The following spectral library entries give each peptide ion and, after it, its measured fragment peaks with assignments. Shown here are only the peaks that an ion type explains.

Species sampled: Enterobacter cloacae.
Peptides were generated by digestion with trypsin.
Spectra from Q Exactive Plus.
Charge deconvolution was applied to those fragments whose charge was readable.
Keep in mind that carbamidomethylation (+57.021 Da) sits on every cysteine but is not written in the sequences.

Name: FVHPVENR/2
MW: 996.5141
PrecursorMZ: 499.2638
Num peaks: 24
70.066 12 imm(P)
72.082 6 imm(V)
110.072 59 imm(H)
112.088 1 imm(R-NH3)
120.081 9 imm(F)
158.093 1 y1-NH3
169.134 2 int. PV-CO
175.119 5 y1
197.129 1 int. PV
219.150 10 a2
235.120 3 int. HP
237.135 3 int. VH
247.145 1 b2
272.137 1 y2-NH3
289.162 9 y2
326.173 1 int. PVE
366.193 8 b3-H2O
384.204 22 b3
418.203 2 y3
517.274 4 y4
597.296 4 y5-NH3
614.327 100 y5
733.375 18 y6-H2O
751.386 44 y6
Probability correct: 99%

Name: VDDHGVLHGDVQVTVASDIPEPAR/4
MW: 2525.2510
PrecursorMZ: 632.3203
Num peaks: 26
175.119 7 y1
199.108 4 int. PE-CO
201.124 4 int. VT
227.103 4 int. PE
326.182 4 y3-NH3
343.209 20 y3
472.253 4 y4
569.305 100 y5
572.777 5 b11^2
623.287 2 b6
682.390 8 y6
786.402 3 b15^2
797.418 4 y7
821.915 4 b16^2
873.428 3 b8
884.451 7 y8
955.487 4 y9
1045.471 7 b10
1144.542 5 b11
1272.599 48 b12
1343.668 5 a13
1371.666 28 b13
1454.704 78 b14-H2O
1472.715 28 b14
1553.770 16 b15-H2O
1844.882 5 b18
Probability correct: 99%